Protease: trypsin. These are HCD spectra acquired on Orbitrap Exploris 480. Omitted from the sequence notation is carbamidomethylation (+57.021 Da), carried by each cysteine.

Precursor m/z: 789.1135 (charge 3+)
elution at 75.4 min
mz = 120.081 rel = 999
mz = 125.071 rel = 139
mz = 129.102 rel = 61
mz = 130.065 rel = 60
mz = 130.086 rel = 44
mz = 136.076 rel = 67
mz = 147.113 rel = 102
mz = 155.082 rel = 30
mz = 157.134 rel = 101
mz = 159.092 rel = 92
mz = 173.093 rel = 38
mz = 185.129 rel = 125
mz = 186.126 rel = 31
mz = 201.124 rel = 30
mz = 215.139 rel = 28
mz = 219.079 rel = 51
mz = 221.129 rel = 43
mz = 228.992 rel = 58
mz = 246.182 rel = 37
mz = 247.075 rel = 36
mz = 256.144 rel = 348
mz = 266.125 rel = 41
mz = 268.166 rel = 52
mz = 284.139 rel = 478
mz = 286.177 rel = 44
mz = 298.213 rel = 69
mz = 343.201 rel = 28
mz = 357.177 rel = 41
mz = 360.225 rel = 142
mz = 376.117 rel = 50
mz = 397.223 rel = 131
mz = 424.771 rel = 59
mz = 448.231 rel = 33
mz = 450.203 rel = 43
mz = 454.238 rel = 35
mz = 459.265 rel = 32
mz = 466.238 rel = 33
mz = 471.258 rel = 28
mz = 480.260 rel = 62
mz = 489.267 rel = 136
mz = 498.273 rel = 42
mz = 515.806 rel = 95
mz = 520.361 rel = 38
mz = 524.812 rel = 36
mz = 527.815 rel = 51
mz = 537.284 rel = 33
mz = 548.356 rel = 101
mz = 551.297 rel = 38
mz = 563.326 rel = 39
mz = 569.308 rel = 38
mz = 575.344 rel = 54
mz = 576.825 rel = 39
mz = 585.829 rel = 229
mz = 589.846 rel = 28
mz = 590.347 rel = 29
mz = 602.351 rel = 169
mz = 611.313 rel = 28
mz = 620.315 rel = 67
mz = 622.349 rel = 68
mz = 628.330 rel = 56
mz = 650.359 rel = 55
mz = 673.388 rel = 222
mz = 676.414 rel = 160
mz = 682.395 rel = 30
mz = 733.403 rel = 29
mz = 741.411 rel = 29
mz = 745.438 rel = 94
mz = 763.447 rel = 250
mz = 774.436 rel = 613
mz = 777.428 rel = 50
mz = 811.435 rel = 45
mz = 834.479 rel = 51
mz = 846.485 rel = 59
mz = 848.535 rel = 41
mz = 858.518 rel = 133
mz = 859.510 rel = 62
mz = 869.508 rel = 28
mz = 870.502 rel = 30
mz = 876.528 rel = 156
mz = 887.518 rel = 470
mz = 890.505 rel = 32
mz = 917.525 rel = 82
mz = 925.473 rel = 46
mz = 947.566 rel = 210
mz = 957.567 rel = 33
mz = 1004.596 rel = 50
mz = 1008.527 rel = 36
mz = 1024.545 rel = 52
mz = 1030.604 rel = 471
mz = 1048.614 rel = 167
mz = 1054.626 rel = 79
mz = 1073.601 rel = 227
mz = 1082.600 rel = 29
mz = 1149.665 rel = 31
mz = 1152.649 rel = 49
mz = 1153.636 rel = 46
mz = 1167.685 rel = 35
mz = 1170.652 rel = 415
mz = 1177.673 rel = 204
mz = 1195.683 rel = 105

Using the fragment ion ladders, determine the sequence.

With m/z 789.1135 and charge 3+, the precursor has a neutral mass of 2364.319 Da.

y series, reading in from the C-terminus, initial value water plus a proton (19.018):
y1 147.113: +128.095 = K
y2 246.182: +99.069 = V
y3 360.225: +114.043 = N
y4 489.267: +129.042 = E
y5 602.351: +113.084 = L/I
y6 673.388: +71.037 = A
y7 774.436: +101.048 = T
y8 887.518: +113.082 = L/I
y9 1073.601: +186.083 = W
y10 1170.652: +97.051 = P
From the final y ion to the full peptide (MH+): 1194.67 = an open gap

b ladder from the N-terminus, baseline proton = 1.007:
b2 185.129: +184.122 = a gap consistent with A + L/I
b3 298.213: +113.084 = L/I
b5 548.356: +250.143 = a gap consistent with H + L/I
b6 676.414: +128.058 = Q
b7 763.447: +87.033 = S
b8 876.528: +113.081 = L/I
b9 947.566: +71.038 = A
b10 1048.614: +101.048 = T
b11 1195.683: +147.069 = F

These steps get as far as <184.122>L<250.143>QSLATFPWLTALENVK, leaving the gaps open. Mass does not tell L from I, so L stands for either.

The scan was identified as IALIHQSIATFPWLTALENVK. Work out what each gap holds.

IA accounts for the 184.122 gap (calc. 184.121).
IH accounts for the 250.143 gap (calc. 250.143).
Its calculated mass is 2364.321 Da, and the precursor gives 2364.319.

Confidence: 99%
Explained peaks: F immonium (120.081); y7+ (774.436); int(PW) (284.139); b10-H2O+ (1030.604); y8+ (887.518); y10+ (1170.652); int(PW-CO) (256.144); b7+ (763.447); y10++ (585.829); y9+ (1073.601); y6+ (673.388); b9+ (947.566); b11-H2O+ (1177.673); y5+ (602.351); b10+ (1048.614); b6+ (676.414); b8+ (876.528); y3+ (360.225); y4+ (489.267); b8-H2O+ (858.518); int(PWL) (397.223); b2+ (185.129); b11+ (1195.683); y1+ (147.113); b5+ (548.356); a2+ (157.134); b10-H2O++ (515.806); b7-H2O+ (745.438); W immonium (159.092); b3+ (298.213); b8-NH3+ (859.510); y1-H2O+ (129.102); y11-H2O++ (650.359); int(IAT-H2O) (268.166); y10-H2O+ (1152.649); y10-NH3+ (1153.636); y1-NH3+ (130.086); int(IAT) (286.177); int(PWLT) (498.273); int(LEN) (357.177); a8+ (848.535); int(HQ) (266.125); y10-H2O++ (576.825); int(AT) (173.093); a5+ (520.361); int(PWLTA) (569.308); y2+ (246.182); b10++ (524.812); a11+ (1167.685); int(IHQS) (466.238); int(SI) (201.124); int(PWLTAL) (682.395); int(AT-H2O) (155.082); y19-NH3++ (1082.600); y8-H2O+ (869.508); int(LT) (215.139); y4-H2O+ (471.258); y3-NH3+ (343.201)